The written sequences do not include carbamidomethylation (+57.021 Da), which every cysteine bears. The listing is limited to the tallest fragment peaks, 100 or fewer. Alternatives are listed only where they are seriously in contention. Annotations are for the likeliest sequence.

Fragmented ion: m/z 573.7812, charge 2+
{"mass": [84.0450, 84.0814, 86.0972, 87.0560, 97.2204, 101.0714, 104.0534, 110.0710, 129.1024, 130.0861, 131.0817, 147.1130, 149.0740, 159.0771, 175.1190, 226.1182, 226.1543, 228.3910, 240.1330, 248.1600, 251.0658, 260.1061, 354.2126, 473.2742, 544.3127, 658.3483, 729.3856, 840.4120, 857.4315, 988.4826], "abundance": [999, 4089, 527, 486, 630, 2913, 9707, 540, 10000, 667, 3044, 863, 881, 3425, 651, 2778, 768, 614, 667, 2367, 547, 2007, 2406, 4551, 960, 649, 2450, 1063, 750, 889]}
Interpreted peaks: y2 +KT = 248.1600, y4 +PQ = 473.2742, y5 +A = 544.3127, y6 +N = 658.3483, y7 +A = 729.3856, y8 +Q = 857.4315, y9 +M = 988.4826, b2 +SA = 159.0771, y8-NH3 = 840.4120, a2 = 131.0817, internal PQ = 226.1182, internal MQ = 260.1061, internal PQK = 354.2126, imm Q-NH3 = 84.0450, imm K-NH3 = 84.0814, imm N = 87.0560, imm Q = 101.0714, imm M = 104.0534
First choice: SAMQANAPQKT [99%]
PTMs: none
Molecular formula: C46H79N15O17S
Monoisotopic mass: 1145.5499 Da
Precursor mass error: -1.8 ppm
Matched intensity: 72%
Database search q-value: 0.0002
Organism: Myxococcus xanthus
Residues the ladder does not order: S1-A2, P8-Q9, K10-T11

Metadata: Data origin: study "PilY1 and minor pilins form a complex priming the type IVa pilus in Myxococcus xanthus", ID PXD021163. The sample was prepared from Myxococcus xanthus DK 1622. Experimental condition: strain: DK1622 derivative. Protein cleavage by trypsin. Recorded on Q Exactive.